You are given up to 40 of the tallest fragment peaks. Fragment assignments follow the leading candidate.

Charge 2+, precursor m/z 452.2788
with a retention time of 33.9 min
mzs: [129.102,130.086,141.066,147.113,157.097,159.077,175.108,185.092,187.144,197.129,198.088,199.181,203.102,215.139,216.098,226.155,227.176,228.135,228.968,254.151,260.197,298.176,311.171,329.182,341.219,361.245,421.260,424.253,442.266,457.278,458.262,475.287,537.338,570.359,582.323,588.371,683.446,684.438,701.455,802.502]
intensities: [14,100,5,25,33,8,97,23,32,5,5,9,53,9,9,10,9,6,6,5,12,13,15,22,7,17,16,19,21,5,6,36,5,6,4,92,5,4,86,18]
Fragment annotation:
129.102 → y1-H2O
130.086 → y1-NH3
147.113 → y1
175.108 → a2
185.092 → b2-H2O
187.144 → TI-CO internal
197.129 → TI-H2O internal
198.088 → NT-H2O internal
199.181 → IL-CO internal
203.102 → b2
215.139 → TI internal
216.098 → NT internal
227.176 → IL internal
228.135 → LN internal
260.197 → y2
298.176 → b3-H2O
311.171 → LNT-H2O internal
329.182 → LNT internal
341.219 → ILN internal
361.245 → y3
442.266 → TILN internal
457.278 → y4-H2O
458.262 → y4-NH3
475.287 → y4
570.359 → y5-H2O
588.371 → y5
683.446 → y6-H2O
701.455 → y6
802.502 → y7
Proposed peptides:
* TTILNTIK (secure, 99%)
PTMs: none
Error: -0.7 ppm
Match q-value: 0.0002
Observed mass: 902.543 Da

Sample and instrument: The digest was prepared with trypsin. Acquisition details: instrument Orbitrap Exploris 480, fragmentation HCD.